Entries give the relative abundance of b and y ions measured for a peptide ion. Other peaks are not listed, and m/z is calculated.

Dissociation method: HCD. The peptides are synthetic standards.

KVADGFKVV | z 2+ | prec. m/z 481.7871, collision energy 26
[118.0863,0.072] "y1";
[217.1547,0.371] "y2";
[228.1707,0.155] "b2";
[299.2078,0.052] "b3";
[345.2496,0.082] "y3";
[373.7134,0.103] "b7^2";
[414.2347,0.567] "b4";
[423.2476,1.000] "b8^2";
[471.2562,0.010] "b5";
[549.3395,0.103] "y5";
[618.3246,0.629] "b6";
[664.3665,0.093] "y6";
[735.4036,0.536] "y7";
[746.4196,0.639] "b7";
[834.4720,0.309] "y8";
[845.4880,0.082] "b8"

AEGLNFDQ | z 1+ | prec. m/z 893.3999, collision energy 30
[147.0764,0.350] "y1";
[201.0870,0.440] "b2";
[258.1085,1.000] "b3";
[262.1034,0.430] "y2";
[371.1925,0.340] "b4";
[409.1718,0.280] "y3";
[485.2354,0.350] "b5";
[523.2147,0.290] "y4";
[632.3038,0.320] "b6";
[747.3308,0.180] "b7"

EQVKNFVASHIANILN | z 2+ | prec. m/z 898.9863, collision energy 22
[133.0608,0.032] "y1";
[246.1448,0.048] "y2";
[258.1085,0.063] "b2";
[357.1768,0.032] "b3";
[359.2289,0.016] "y3";
[473.2718,0.032] "y4";
[544.3090,0.048] "y5";
[570.7935,0.032] "b10^2";
[599.3148,0.032] "b5";
[627.3355,0.032] "b11^2";
[657.3930,0.048] "y6";
[662.8541,0.048] "b12^2";
[719.8755,0.270] "b13^2";
[720.9016,0.032] "y13^2";
[746.3832,0.048] "b6";
[770.4357,0.063] "y14^2";
[776.4175,0.825] "b14^2";
[794.4519,0.048] "y7";
[832.9596,1.000] "b15^2";
[834.4650,0.032] "y15^2";
[845.4516,0.063] "b7";
[881.4839,0.238] "y8";
[916.4887,0.063] "b8";
[952.5211,0.095] "y9";
[1003.5208,0.032] "b9";
[1051.5895,0.048] "y10";
[1140.5796,0.048] "b10";
[1198.6578,0.016] "y11";
[1253.6637,0.095] "b11";
[1312.7008,0.048] "y12";
[1324.7008,0.063] "b12";
[1440.7958,0.016] "y13"

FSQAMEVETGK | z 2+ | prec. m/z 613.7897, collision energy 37
[147.1128,0.200] "y1";
[204.1343,0.370] "y2";
[235.1077,0.190] "b2";
[305.1819,1.000] "y3";
[363.1663,0.120] "b3";
[397.1917,0.010] "y7^2";
[434.2245,0.620] "y4";
[533.2930,0.590] "y5";
[662.3356,0.500] "y6";
[793.3760,0.600] "y7";
[864.4131,0.740] "y8";
[992.4717,0.090] "y9";
[1079.5038,0.150] "y10"

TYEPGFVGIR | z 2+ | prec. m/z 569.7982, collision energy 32
[175.1190,0.030] "y1";
[265.1183,0.280] "b2";
[345.2245,0.110] "y3";
[373.2214,0.130] "y7^2";
[394.1609,0.030] "b3";
[444.2929,0.070] "y4";
[591.3613,0.030] "y5";
[648.3828,0.140] "y6";
[745.4355,1.000] "y7";
[874.4781,0.260] "y8"

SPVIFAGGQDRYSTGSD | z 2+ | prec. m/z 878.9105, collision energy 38
[134.0448,0.030] "y1";
[185.0921,0.530] "b2";
[221.0768,0.040] "y2";
[278.0983,0.010] "y3";
[284.1605,1.000] "b3";
[379.1460,0.020] "y4";
[397.2445,0.190] "b4";
[544.3130,0.040] "b5";
[615.3501,0.020] "b6";
[785.3424,0.240] "y7";
[900.3694,0.050] "y8";
[1028.4280,0.030] "y9";
[1085.4495,0.090] "y10";
[1142.4708,0.370] "y11";
[1213.5079,0.380] "y12";
[1360.5764,0.510] "y13";
[1378.6750,0.010] "b13";
[1473.6605,0.170] "y14";
[1572.7289,0.040] "y15"

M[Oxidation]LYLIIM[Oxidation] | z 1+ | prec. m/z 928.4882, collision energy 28
[166.0532,0.130] "y1";
[261.1267,0.420] "b2";
[279.1373,0.320] "y2";
[392.2214,0.130] "y3";
[424.1901,1.000] "b3";
[505.3054,0.120] "y4";
[537.2741,0.950] "b4";
[650.3582,0.530] "b5";
[668.3688,0.050] "y5";
[763.4423,0.070] "b6"